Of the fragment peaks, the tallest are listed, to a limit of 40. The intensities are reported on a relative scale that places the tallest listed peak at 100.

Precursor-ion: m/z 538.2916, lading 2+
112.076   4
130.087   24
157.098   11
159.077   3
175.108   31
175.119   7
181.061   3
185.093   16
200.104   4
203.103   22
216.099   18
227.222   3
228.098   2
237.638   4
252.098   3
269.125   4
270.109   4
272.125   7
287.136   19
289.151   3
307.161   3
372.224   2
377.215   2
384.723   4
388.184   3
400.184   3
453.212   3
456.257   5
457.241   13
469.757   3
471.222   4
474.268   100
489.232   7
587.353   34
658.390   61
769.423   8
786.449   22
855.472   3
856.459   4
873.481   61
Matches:
  TTSQAIPTTR, 99%
Mods: none
Elemental formula: C44H78N14O17
Calculated mass: 1074.5669 Da
Precursor mass error: +1.6 ppm
Explained intensity: 86%
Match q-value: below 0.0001
Protein's organism: Danio rerio
Neutral mass: 1074.569 Da
Stretches of unproven order: none
Annotation: 175.108 [a2] | 175.119 [y1] | 185.093 [b2-H2O] | 200.104 [QA internal] | 203.103 [b2] | 216.099 [SQ internal] | 269.125 [SQA-H2O internal] | 272.125 [b3-H2O] | 287.136 [SQA internal] | 377.215 [y3] | 384.723 [y7-H2O++] | 388.184 [TSQA internal] | 400.184 [b4-H2O] | 456.257 [y4-H2O] | 457.241 [y4-NH3] | 471.222 [b5-H2O] | 474.268 [y4] | 489.232 [b5] | 587.353 [y5] | 658.390 [y6] | 769.423 [y7-NH3] | 786.449 [y7] | 855.472 [y8-H2O] | 856.459 [y8-NH3] | 873.481 [y8]

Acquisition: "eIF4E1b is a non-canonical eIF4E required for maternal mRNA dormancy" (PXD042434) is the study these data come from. Derived from Danio rerio. Digestion protease: trypsin. Fragmentation = HCD.